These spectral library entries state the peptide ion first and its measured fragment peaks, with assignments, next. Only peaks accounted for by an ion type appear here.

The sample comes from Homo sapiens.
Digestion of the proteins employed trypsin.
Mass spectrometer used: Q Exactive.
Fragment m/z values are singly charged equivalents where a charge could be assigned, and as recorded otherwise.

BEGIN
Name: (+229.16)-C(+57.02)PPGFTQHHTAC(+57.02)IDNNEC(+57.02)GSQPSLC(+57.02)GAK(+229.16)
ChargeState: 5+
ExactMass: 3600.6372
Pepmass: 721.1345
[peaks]
- 110.071 = 0.09 = immonium H
- 120.081 = 0.06 = immonium F
- 133.043 = 0.14 = immonium C(cam)
- 157.097 = 0.06 = PS-CO internal
- 167.081 = 0.07 = PS-H2O internal
- 185.092 = 0.08 = PS internal
- 218.059 = 0.08 = C(+57.02)G internal
- 230.170 = 0.41 = cleaved tag
- 287.081 = 0.05 = C(+57.02)GS-H2O internal
- 305.091 = 0.05 = C(+57.02)GS internal
- 362.205 = 0.07 = a1
- 376.275 = 0.43 = y1
- 390.200 = 0.42 = b1
- 447.313 = 0.27 = y2
- 504.334 = 1.00 = y3
- 641.327 = 0.12 = b4
- 664.364 = 0.95 = y4
- 777.449 = 0.25 = y5
- 788.395 = 0.07 = b5
- 864.480 = 0.10 = y6
- 889.443 = 0.05 = b6
- 943.519 = 0.05 = y7-H2O
- 961.533 = 0.52 = y7
- 1017.501 = 0.22 = b7
- 1154.563 = 0.25 = b8
- 1263.623 = 0.11 = a9
- 1291.618 = 0.19 = b9
- 1392.668 = 0.18 = b10
- 1445.692 = 0.15 = b11-H2O
- 1463.709 = 0.21 = b11
- 1595.738 = 0.19 = a12
- 1623.738 = 0.43 = b12
- 1708.829 = 0.10 = a13
- 1736.818 = 0.13 = b13
- 1851.847 = 0.59 = b14
- 1965.894 = 0.46 = b15
- 2061.909 = 0.12 = b16-H2O
- 2062.905 = 0.17 = b16-NH3
- 2079.924 = 0.41 = b16
- 2190.948 = 0.17 = b17-H2O
- 2208.972 = 0.39 = b17
- 2495.044 = 0.05 = b20-H2O
END
Assignment confidence: 99%